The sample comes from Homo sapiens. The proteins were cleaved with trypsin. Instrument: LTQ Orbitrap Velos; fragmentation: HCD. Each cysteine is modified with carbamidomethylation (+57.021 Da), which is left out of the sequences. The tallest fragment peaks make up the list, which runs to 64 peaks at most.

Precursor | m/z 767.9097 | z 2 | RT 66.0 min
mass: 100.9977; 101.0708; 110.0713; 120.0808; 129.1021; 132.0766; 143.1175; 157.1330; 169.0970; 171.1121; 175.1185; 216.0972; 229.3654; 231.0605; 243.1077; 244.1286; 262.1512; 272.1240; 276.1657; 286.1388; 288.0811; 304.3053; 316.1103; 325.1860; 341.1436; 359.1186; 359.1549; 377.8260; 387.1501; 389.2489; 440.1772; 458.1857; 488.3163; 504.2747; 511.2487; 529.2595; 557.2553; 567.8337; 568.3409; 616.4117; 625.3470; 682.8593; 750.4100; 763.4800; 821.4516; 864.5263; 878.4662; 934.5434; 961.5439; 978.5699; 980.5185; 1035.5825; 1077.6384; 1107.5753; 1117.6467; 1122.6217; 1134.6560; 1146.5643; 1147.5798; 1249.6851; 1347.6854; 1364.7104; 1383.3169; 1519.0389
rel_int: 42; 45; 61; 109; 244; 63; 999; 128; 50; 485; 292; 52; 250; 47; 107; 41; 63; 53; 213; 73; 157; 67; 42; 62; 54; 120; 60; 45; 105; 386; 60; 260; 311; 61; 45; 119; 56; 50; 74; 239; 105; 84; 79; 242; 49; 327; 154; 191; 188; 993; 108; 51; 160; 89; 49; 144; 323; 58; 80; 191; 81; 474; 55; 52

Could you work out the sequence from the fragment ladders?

Converting the precursor at m/z 767.9097 (2+) to neutral mass gives 1533.805 Da.

y series | from C-terminus | start H2O + H+ (19.018):
y1 175.1185: +156.1007 = R
y2 276.1657: +101.0472 = T
y3 389.2489: +113.0832 = L/I
y4 488.3163: +99.0674 = V
y5 616.4117: +128.0954 = K
y6 763.4800: +147.0683 = F
y7 864.5263: +101.0463 = T
y8 978.5699: +114.0436 = N
y9 1077.6384: +99.0685 = V
y10 1134.6560: +57.0176 = G
y11 1249.6851: +115.0291 = D
y12 1364.7104: +115.0253 = D
Gap from the last y ion to MH+: 170.10 = possibly A + V, or G + L/I (order not shown)

b fragments, read from the N-terminus, starting with one proton (1.007):
b2 171.1121: +170.1048 = possibly A + V, or G + L/I (order not shown)
b3 286.1388: +115.0267 = D
b5 458.1857: +172.0469 = possibly D + G (order not shown)
b6 557.2553: +99.0696 = V
b? 1146.5643: +589.3090 = an unassigned stretch
From the last b ion to the whole peptide (MH+, less water): 370.24 = an unassigned stretch

Result: (170.1048 Da)DDGVNTFKVLTR, incomplete where a mass is shown. L = Leu or Ile.

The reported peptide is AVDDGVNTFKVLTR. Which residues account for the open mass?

AV weighs 170.106, for the gap of 170.1048.
Calculated mass 1533.815 Da; observed 1533.805 Da.

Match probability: 90%
What each peak is: 175.12 (y1), 276.17 (y2), 389.25 (y3), 488.32 (y4), 616.41 (y5), 763.48 (y6), 864.53 (y7), 978.57 (y8), 1077.64 (y9), 1134.66 (y10), 567.83 (y10^2), 1249.69 (y11), 625.35 (y11^2), 1364.71 (y12), 682.86 (y12^2), 171.11 (b2), 286.14 (b3), 458.19 (b5), 557.26 (b6), 1146.56 (b11), 961.54 (y8-NH3), 1347.69 (y12-NH3), 440.18 (b5-H2O), 143.12 (a2), 529.26 (a6), 216.10 (internal NT), 231.06 (internal DD), 272.12 (internal DGV), 288.08 (internal DDG), 387.15 (internal VDDG), 120.08 (F immonium)